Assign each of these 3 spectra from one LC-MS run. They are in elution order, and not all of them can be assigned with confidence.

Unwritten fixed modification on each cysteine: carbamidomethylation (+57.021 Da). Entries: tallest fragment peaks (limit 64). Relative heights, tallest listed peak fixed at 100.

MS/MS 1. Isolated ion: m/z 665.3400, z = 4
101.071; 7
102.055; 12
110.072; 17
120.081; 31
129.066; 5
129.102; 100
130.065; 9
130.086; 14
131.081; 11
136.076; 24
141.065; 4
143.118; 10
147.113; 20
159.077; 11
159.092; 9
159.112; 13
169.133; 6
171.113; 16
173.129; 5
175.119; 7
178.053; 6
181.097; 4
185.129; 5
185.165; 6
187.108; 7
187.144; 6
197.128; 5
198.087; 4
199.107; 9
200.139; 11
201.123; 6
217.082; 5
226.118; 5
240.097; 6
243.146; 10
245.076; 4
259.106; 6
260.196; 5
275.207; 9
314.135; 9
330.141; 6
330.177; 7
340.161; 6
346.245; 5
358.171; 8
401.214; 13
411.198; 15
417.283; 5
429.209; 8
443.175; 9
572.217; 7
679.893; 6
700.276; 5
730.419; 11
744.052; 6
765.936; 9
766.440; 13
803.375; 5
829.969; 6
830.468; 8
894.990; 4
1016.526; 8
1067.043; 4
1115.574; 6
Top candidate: ASGGGVPTDEEQATGLEREIMLAAKK - very high, 99%
Explained intensity: 57%
Neutral mass: 2657.331 Da
Peaks accounted for: imm(Q) (101.071); imm(E) (102.055); y(1)-H2O+ (129.102); y(1)-NH3+ (130.086); a(2)+ (131.081); b(2)-H2O+ (141.065); y(1)+ (147.113); b(2)+ (159.077); b(3)-H2O+ (198.087); SGGG internal (259.106); y(2)+ (275.207); PTD internal (314.135); b(5)+ (330.141); y(3)+ (346.245); QATG internal (358.171); a(6)+ (401.214); b(6)-H2O+ (411.198); y(4)+ (417.283); b(6)+ (429.209); PTDE internal (443.175); PTDEE internal (572.217); y(12)++ (679.893); PTDEEQ internal (700.276); y(13)++ (730.419); y(20)+++ (744.052); y(14)++ (765.936); y(14)++ isotope (766.440); y(15)++ (829.969); y(15)++ isotope (830.468); y(18)++ (1016.526); y(19)++ (1067.043); y(20)++ (1115.574)

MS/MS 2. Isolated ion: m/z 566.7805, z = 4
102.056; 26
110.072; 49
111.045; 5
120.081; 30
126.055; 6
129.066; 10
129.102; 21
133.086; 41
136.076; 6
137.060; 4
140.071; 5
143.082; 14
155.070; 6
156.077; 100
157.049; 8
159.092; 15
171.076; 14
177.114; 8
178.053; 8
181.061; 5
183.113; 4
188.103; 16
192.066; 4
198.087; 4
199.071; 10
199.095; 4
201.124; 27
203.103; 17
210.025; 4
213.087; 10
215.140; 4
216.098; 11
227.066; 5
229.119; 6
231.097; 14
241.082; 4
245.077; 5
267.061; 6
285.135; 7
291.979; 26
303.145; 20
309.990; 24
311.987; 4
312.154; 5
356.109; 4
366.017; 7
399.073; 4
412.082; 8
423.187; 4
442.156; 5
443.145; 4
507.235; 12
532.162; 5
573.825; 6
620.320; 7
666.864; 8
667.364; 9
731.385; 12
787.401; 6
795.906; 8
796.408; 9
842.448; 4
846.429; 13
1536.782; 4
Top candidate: NTEDLTEEWLREKLGFFH - very high, 99%
Explained intensity: 62%
Neutral mass: 2263.093 Da
Peaks accounted for: imm(E) (102.056); imm(H) (110.072); imm(F) (120.081); y(1)+ (156.077); imm(W) (159.092); a(2)+ (188.103); b(2)-H2O+ (198.087); b(2)-NH3+ (199.071); DL-CO internal (201.124); TE-CO internal (203.103); TE-H2O internal (213.087); LT internal (215.140); b(2)+ (216.098); ED-H2O internal (227.066); DL internal (229.119); TE internal (231.097); ED internal (245.077); y(2)-H2O+ (285.135); y(2)+ (303.145); b(4)-H2O+ (442.156); b(4)-NH3+ (443.145); y(4)+ (507.235); y(9)++ (573.825); y(5)+ (620.320); y(10)++ (666.864); y(10)++ isotope (667.364); y(11)++ (731.385); y(12)++ (795.906); y(12)++ isotope (796.408); y(13)++ (846.429)

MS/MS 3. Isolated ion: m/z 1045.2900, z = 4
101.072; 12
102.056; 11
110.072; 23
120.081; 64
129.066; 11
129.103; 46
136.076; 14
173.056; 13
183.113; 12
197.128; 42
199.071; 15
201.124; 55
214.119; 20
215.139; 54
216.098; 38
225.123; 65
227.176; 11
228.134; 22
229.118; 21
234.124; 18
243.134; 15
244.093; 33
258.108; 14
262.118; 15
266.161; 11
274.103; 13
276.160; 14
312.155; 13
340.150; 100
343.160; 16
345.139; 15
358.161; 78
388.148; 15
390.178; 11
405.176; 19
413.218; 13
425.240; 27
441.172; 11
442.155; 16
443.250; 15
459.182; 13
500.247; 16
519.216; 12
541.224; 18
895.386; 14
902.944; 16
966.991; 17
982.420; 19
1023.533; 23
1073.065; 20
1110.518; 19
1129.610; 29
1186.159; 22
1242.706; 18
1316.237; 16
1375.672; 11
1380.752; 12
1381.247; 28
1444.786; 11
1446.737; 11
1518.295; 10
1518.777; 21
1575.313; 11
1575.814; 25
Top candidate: ELDINTDGAVNFQEFLILVIKMGVAAHKKSHEESHKE as its M+1 isotope - moderate, 70% or ELDIN(deam)TDGAVNFQEFLILVIKMGVAAHKKSHEESHKE - very low, 10% or ELDINTDGAVN(deam)FQEFLILVIKMGVAAHKKSHEESHKE - very low, 10%
Neutral mass: 4177.131 Da (M+1 peak)
Peaks accounted for (first sequence): imm(Q) (101.072); a(1)+ (102.056); imm(H) (110.072); imm(F) (120.081); GA internal (129.066); DG internal (173.056); LD-CO internal (201.124); VN internal (214.119); a(2)+ (215.139); NT internal (216.098); b(2)-H2O+ (225.123); LI internal (227.176); IN internal (228.134); LD internal (229.118); NF-CO internal (234.124); b(2)+ (243.134); DGA internal (244.093); QE internal (258.108); NF internal (262.118); HK internal (266.161); TDG internal (274.103); y(2)+ (276.160); b(3)-H2O+ (340.150); DIN internal (343.160); TDGA internal (345.139); b(3)+ (358.161); NTDG internal (388.148); NFQ internal (390.178); FQE internal (405.176); y(3)+ (413.218); y(4)+ (500.247); y(7)+ (895.386); y(16)++ (902.944); y(17)++ (966.991); y(8)+ (982.420); y(18)++ (1023.533); y(19)++ (1073.065); y(9)+ (1110.518); y(20)++ (1129.610); y(21)++ (1186.159); y(22)++ (1242.706); y(23)++ (1316.237); y(11)+ (1375.672); y(24)++ (1380.752); y(24)++ isotope (1381.247); y(25)++ (1444.786); y(12)+ (1446.737); y(26)++ (1518.295); y(27)++ (1575.313); y(27)++ isotope (1575.814)

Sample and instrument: In terms of species, the sample is from Homo sapiens. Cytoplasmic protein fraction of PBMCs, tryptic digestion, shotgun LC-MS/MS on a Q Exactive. Recorded for this sample: material: peripheral blood mononuclear cells; treatment: inflammatory stimulation; extract: cytoplasmic protein fraction; method: Q Exactive, shotgun LC-MS/MS. Fragmented by HCD.